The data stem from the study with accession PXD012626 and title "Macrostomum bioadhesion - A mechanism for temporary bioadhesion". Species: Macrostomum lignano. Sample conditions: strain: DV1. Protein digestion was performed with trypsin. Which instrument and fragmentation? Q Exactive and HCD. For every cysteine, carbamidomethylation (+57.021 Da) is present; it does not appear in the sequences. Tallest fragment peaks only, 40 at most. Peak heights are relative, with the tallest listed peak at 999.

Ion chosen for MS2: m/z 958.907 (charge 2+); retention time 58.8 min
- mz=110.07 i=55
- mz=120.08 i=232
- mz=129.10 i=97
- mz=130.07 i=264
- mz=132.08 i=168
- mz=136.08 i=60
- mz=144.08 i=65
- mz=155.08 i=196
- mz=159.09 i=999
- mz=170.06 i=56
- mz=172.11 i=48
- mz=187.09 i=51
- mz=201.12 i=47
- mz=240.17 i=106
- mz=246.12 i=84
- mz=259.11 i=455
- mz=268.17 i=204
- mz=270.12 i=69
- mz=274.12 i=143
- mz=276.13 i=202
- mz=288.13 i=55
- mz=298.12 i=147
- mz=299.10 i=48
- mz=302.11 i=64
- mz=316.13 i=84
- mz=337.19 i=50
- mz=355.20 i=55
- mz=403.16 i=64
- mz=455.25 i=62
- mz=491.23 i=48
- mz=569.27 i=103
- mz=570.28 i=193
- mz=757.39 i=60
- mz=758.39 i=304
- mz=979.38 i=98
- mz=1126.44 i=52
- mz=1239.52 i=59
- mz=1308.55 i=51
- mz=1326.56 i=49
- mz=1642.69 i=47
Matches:
1) FTDDDRNDFLSWEWA | 90%
Modifications: none | Theoretical neutral mass: 1915.8013 Da | Intensity explained: 34% | Backbone bonds with an ion: 5 of 14 | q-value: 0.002 | Measured neutral mass: 1915.799 Da | Order not shown by the fragments: F1-D8, W12-E13, W14-A15
Marked peaks: immonium W = 159.09 | immonium F = 120.08 | y2 = 276.13 | b8 = 979.38 | int SWE = 403.16 | b10 = 1239.52 | b9 = 1126.44 | b11-18 = 1308.55 | b11 = 1326.56